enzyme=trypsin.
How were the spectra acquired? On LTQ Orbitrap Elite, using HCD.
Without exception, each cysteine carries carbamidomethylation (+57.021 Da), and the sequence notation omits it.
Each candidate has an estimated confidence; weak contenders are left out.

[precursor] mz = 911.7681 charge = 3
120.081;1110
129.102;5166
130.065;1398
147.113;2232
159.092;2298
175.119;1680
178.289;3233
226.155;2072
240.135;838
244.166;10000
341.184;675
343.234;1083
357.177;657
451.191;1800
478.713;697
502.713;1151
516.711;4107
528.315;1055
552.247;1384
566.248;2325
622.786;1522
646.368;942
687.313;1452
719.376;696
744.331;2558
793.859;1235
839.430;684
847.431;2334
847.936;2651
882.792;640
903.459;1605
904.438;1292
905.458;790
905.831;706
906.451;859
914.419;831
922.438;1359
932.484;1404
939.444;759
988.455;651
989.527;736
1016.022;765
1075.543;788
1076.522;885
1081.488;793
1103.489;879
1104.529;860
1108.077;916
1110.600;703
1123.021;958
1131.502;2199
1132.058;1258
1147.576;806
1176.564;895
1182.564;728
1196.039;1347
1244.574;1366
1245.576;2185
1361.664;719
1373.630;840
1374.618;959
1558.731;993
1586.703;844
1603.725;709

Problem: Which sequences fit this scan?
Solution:
#1 AFDRHCNMVLENVKEMWTEVPK - 99%

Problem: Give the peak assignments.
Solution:
ion	m/z
imm F	120.08
y1-H2O	129.10
y1	147.11
imm W	159.09
y2-H2O	226.16
y2	244.17
y3	343.23
internal LEN	357.18
b7^2	451.19
b8^2	516.71
b9^2	566.25
b10^2	622.79
b11^2	687.31
b12^2	744.33
b13^2	793.86
b15^2	922.44
a9	1103.49
b18-NH3^2	1123.02
b9	1131.50
y9	1147.58
b19^2	1196.04
b10	1244.57
b20^2	1245.58
b11	1373.63
a13	1558.73
b13	1586.70

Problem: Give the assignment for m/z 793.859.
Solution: m/z 793.859, ion b13^2, the first 13 residues (AFDRHCNMVLENV), charge 2+.

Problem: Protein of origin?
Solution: Small nuclear ribonucleoprotein Sm D2 (Snrpd2, P62317), residues 58 to 79.

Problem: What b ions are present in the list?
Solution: b7, b8, b9, b10, b11, b12, b13, b15, b19 and b20.

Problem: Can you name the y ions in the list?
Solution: y1, y2, y3 and y9.